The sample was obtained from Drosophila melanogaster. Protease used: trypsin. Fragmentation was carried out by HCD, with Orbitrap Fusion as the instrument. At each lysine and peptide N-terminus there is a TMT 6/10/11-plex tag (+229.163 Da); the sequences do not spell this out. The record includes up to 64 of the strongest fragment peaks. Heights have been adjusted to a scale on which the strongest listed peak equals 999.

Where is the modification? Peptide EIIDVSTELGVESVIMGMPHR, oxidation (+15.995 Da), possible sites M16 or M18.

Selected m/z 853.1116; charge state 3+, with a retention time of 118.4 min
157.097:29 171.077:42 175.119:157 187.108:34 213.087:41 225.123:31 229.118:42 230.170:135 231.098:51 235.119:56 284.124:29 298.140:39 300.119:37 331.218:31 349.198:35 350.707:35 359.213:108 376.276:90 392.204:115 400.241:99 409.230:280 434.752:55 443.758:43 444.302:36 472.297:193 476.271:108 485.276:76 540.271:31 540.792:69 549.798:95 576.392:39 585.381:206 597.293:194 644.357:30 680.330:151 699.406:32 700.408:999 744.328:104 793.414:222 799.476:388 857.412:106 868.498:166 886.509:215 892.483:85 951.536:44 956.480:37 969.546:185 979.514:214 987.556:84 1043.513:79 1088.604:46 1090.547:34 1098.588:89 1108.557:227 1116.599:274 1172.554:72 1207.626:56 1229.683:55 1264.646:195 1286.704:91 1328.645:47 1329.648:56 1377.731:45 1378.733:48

M16 bears the modification, and the peptide is EIIDVSTELGVESVIM(+15.99)GMPHR. The modification must be on M16, not on M18, to fit y4 at 540.271 and y5 at 597.293.

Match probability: 99%
Marked peaks:
157.097,internal-GV
175.119,y1
187.108,internal-VS
213.087,internal-TE-H2O
229.118,internal-ID
230.170,tag ion
231.098,internal-TE
235.119,internal-PH
331.218,a1
359.213,b1
392.204,y3-NH3
409.230,y3
444.302,a2
472.297,b2
540.271,y4
585.381,b3
597.293,y5
680.330,y6-CH4SO
700.408,b4
744.328,y6
793.414,y7-CH4SO
799.476,b5
857.412,y7
868.498,b6-H2O
886.509,b6
892.483,y8-CH4SO
956.480,y8
969.546,b7-H2O
979.514,y9-CH4SO
987.556,b7
1043.513,y9
1088.604,a8
1098.588,b8-H2O
1108.557,y10-CH4SO
1116.599,b8
1172.554,y10
1207.626,y11-CH4SO
1229.683,b9
1264.646,y12-CH4SO
1286.704,b10
1328.645,y12
1329.648,y12+i
1377.731,y13-CH4SO
1378.733,y13-CH4SO+i